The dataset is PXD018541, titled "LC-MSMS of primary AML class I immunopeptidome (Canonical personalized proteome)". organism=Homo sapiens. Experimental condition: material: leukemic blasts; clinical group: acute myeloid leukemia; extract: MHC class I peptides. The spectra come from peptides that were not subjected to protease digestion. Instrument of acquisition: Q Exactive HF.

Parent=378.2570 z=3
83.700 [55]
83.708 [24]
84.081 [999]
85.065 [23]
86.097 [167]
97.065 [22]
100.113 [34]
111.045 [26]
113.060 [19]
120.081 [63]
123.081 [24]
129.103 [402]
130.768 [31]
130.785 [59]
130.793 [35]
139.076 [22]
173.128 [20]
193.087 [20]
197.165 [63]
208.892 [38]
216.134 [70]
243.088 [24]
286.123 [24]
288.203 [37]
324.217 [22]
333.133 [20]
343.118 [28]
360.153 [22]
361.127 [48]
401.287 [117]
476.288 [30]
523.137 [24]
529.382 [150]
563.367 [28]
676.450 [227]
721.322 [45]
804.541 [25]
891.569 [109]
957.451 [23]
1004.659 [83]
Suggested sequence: KLSKFKIRI
Estimated confidence: 99%
Monoisotopic mass: 1131.7492 Da
Error: -0.0 ppm
Share of listed intensity explained: 61%
Backbone bonds with an ion: 7 of 8
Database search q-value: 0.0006
Stretches of unproven order: R8-I9
Peak assignments:
83.700 [55] none
83.708 [24] none
84.081 [999] K-NH3 immonium
85.065 [23] none
86.097 [167] L/I immonium
97.065 [22] none
100.113 [34] none
111.045 [26] none
113.060 [19] none
120.081 [63] F immonium
123.081 [24] none
129.103 [402] none
130.768 [31] none
130.785 [59] none
130.793 [35] none
139.076 [22] none
173.128 [20] none
193.087 [20] none
197.165 [63] none
208.892 [38] none
216.134 [70] none
243.088 [24] none
286.123 [24] none
288.203 [37] y2
324.217 [22] none
333.133 [20] none
343.118 [28] none
360.153 [22] none
361.127 [48] none
401.287 [117] y3
476.288 [30] int(LSKF)
523.137 [24] none
529.382 [150] y4
563.367 [28] none
676.450 [227] y5
721.322 [45] none
804.541 [25] y6
891.569 [109] y7
957.451 [23] none
1004.659 [83] y8